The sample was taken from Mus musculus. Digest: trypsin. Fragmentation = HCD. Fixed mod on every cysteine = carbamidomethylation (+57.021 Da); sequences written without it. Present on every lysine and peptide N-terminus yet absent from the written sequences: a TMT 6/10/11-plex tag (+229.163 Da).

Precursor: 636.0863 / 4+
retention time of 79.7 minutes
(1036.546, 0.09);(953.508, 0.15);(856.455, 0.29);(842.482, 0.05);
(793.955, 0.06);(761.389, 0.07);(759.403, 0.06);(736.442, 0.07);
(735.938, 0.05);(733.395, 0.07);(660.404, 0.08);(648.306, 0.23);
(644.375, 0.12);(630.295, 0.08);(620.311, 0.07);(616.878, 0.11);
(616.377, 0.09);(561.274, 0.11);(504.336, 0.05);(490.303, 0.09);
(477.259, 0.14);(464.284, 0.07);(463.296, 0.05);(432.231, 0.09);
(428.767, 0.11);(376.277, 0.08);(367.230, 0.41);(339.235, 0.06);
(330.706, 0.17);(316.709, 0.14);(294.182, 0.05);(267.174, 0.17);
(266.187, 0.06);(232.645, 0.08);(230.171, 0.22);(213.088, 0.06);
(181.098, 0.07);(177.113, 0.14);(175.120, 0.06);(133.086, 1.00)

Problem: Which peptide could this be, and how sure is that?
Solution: SDESLPDGLS(ph)PKDSAQK
Estimated probability: 95%

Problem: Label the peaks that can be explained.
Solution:
y1 +K 376.28
y2 +Q 504.34
y7^2 616.38
b2 +SD 432.23
b3 +E 561.27
b4 +S 648.31
b5 +L 761.39
y10-H3PO4^2 735.94
b4-H2O 630.30
a4 620.31
a5 733.40
whole tag 230.17
y7^2+i 616.88
y10-H3PO4^2+i 736.44

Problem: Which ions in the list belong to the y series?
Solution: y1, y2 and y7.

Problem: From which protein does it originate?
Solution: RING finger protein 214 (Rnf214, Q8BFU3), residues 27 to 43.

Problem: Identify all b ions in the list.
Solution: b2, b3, b4 and b5.